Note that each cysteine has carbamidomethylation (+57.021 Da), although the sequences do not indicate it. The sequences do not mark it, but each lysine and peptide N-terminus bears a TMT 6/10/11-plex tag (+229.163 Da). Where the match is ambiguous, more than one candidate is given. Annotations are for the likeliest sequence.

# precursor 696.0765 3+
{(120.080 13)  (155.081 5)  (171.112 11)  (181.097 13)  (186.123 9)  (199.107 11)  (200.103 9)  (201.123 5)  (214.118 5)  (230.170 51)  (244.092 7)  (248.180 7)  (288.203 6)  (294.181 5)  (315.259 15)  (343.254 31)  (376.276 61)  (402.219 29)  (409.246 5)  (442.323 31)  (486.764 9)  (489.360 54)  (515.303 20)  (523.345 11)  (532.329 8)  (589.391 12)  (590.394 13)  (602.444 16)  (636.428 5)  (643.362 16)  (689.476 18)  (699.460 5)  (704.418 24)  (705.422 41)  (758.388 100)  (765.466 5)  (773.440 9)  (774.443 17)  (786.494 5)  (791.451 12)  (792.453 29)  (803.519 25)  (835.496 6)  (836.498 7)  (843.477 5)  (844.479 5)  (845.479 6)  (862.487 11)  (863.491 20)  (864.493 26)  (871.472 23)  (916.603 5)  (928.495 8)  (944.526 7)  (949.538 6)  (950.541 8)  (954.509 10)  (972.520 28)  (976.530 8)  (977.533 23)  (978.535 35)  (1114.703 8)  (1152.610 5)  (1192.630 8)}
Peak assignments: TP-CO internal (171.112) | TP-H2O internal (181.097) | TP internal (199.107) | SL internal (201.123) | cleaved tag (230.170) | QD internal (244.092) | y1 (376.276) | b2 (402.219) | y2 (489.360) | b3 (515.303) | y3 (602.444) | b4 (643.362) | y4 (689.476) | b5 (758.388) | y5-NH3 (786.494) | y5 (803.519) | a6 (843.477) | a6 13C (844.479) | b6 (871.472) | y6 (916.603) | a7 (944.526) | b7-H2O (954.509) | b7 (972.520) | y8 (1114.703) | b9-H2O (1152.610)
Best candidate: GDLQDLTPTINSLIK (99%)
Mods: only the fixed ones
Formula: C87[13C]8H162N20[15N]2O29
Calculated mass: 2085.2087 Da
Share of listed intensity explained: 51%
Bond coverage: 12 of 14
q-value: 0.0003
Protein match: eIF-2-alpha kinase GCN2 (Eif2ak4, D4A7V9)
Observed mass: 2085.208 Da

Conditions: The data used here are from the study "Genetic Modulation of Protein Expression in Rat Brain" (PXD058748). The origin of the sample is Rattus norvegicus. Sample conditions: material: whole brain. Proteolytic enzyme: trypsin. Instrument: Orbitrap Fusion; fragmentation: HCD.